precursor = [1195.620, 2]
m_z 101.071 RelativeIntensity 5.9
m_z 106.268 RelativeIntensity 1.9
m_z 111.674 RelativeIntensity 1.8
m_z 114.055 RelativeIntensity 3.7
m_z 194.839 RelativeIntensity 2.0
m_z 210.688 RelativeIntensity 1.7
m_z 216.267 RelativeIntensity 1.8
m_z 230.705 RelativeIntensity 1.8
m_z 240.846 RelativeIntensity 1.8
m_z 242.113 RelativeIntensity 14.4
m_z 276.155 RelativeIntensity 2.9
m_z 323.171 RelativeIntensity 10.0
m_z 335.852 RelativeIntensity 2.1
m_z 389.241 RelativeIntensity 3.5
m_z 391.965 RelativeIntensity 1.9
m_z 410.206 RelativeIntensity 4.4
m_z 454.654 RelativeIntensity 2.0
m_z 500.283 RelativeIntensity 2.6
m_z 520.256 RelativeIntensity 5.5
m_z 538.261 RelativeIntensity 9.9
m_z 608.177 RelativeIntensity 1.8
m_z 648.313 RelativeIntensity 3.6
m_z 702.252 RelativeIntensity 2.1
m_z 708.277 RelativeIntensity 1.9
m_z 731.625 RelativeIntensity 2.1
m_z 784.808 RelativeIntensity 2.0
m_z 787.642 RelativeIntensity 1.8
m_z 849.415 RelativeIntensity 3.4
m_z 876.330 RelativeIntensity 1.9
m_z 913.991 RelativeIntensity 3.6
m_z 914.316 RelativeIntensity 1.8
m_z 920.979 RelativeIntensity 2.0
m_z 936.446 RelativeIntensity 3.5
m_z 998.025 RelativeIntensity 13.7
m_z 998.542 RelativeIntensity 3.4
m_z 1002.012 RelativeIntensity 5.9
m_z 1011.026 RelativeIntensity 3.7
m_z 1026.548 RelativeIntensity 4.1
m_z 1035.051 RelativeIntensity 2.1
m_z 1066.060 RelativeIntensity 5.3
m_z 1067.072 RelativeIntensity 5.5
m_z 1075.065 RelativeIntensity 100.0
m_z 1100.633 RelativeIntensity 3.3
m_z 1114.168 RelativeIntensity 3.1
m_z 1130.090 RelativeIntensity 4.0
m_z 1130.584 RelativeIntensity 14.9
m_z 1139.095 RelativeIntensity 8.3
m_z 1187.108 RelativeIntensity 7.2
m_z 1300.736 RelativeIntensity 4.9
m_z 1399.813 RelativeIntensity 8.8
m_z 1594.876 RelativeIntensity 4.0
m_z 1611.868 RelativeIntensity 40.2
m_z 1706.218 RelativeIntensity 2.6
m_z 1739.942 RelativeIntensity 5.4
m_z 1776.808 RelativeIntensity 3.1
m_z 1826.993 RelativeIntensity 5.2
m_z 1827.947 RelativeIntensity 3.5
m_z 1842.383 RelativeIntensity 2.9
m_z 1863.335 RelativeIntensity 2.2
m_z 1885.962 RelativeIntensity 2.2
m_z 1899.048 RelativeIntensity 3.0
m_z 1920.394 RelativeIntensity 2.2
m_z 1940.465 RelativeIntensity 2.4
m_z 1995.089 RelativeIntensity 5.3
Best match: (ac)-AQPGPASQPDVSLQQRVAELEK
Assignment confidence: firm, 99%
Modified residues: acetylation on the N-terminus | Elemental formula: C102H168N30O36 | Cleavages seen: 11 of 21 | Species: Homo sapiens | Residues whose order the peaks leave open: P5-A6, P9-D10, S12-E19, E21-K22
Assigned peaks:
m_z 101.071 RelativeIntensity 5.9 assignment immonium Q
m_z 106.268 RelativeIntensity 1.9 assignment ?
m_z 111.674 RelativeIntensity 1.8 assignment ?
m_z 114.055 RelativeIntensity 3.7 assignment b1
m_z 194.839 RelativeIntensity 2.0 assignment ?
m_z 210.688 RelativeIntensity 1.7 assignment ?
m_z 216.267 RelativeIntensity 1.8 assignment ?
m_z 230.705 RelativeIntensity 1.8 assignment ?
m_z 240.846 RelativeIntensity 1.8 assignment ?
m_z 242.113 RelativeIntensity 14.4 assignment b2
m_z 276.155 RelativeIntensity 2.9 assignment y2
m_z 323.171 RelativeIntensity 10.0 assignment int. PGPA
m_z 335.852 RelativeIntensity 2.1 assignment ?
m_z 389.241 RelativeIntensity 3.5 assignment y3
m_z 391.965 RelativeIntensity 1.9 assignment ?
m_z 410.206 RelativeIntensity 4.4 assignment int. PGPAS
m_z 454.654 RelativeIntensity 2.0 assignment ?
m_z 500.283 RelativeIntensity 2.6 assignment ?
m_z 520.256 RelativeIntensity 5.5 assignment ?
m_z 538.261 RelativeIntensity 9.9 assignment int. PGPASQ
m_z 608.177 RelativeIntensity 1.8 assignment ?
m_z 648.313 RelativeIntensity 3.6 assignment ?
m_z 702.252 RelativeIntensity 2.1 assignment ?
m_z 708.277 RelativeIntensity 1.9 assignment ?
m_z 731.625 RelativeIntensity 2.1 assignment ?
m_z 784.808 RelativeIntensity 2.0 assignment ?
m_z 787.642 RelativeIntensity 1.8 assignment ?
m_z 849.415 RelativeIntensity 3.4 assignment ?
m_z 876.330 RelativeIntensity 1.9 assignment ?
m_z 913.991 RelativeIntensity 3.6 assignment y16²⁺
m_z 914.316 RelativeIntensity 1.8 assignment ?
m_z 920.979 RelativeIntensity 2.0 assignment ?
m_z 936.446 RelativeIntensity 3.5 assignment ?
m_z 998.025 RelativeIntensity 13.7 assignment y18²⁺
m_z 998.542 RelativeIntensity 3.4 assignment ?
m_z 1002.012 RelativeIntensity 5.9 assignment ?
m_z 1011.026 RelativeIntensity 3.7 assignment ?
m_z 1026.548 RelativeIntensity 4.1 assignment y19²⁺
m_z 1035.051 RelativeIntensity 2.1 assignment ?
m_z 1066.060 RelativeIntensity 5.3 assignment y20-H2O²⁺
m_z 1067.072 RelativeIntensity 5.5 assignment ?
m_z 1075.065 RelativeIntensity 100.0 assignment y20²⁺
m_z 1100.633 RelativeIntensity 3.3 assignment ?
m_z 1114.168 RelativeIntensity 3.1 assignment ?
m_z 1130.090 RelativeIntensity 4.0 assignment y21-H2O²⁺
m_z 1130.584 RelativeIntensity 14.9 assignment y21-NH3²⁺
m_z 1139.095 RelativeIntensity 8.3 assignment y21²⁺
m_z 1187.108 RelativeIntensity 7.2 assignment p-NH3²⁺
m_z 1300.736 RelativeIntensity 4.9 assignment y11
m_z 1399.813 RelativeIntensity 8.8 assignment y12
m_z 1594.876 RelativeIntensity 4.0 assignment ?
m_z 1611.868 RelativeIntensity 40.2 assignment y14
m_z 1706.218 RelativeIntensity 2.6 assignment ?
m_z 1739.942 RelativeIntensity 5.4 assignment y15
m_z 1776.808 RelativeIntensity 3.1 assignment ?
m_z 1826.993 RelativeIntensity 5.2 assignment y16
m_z 1827.947 RelativeIntensity 3.5 assignment ?
m_z 1842.383 RelativeIntensity 2.9 assignment ?
m_z 1863.335 RelativeIntensity 2.2 assignment ?
m_z 1885.962 RelativeIntensity 2.2 assignment ?
m_z 1899.048 RelativeIntensity 3.0 assignment ?
m_z 1920.394 RelativeIntensity 2.2 assignment ?
m_z 1940.465 RelativeIntensity 2.4 assignment ?
m_z 1995.089 RelativeIntensity 5.3 assignment y18

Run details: Source species: Homo sapiens. Proteolysis: trypsin. For these spectra the fragmentation method was HCD.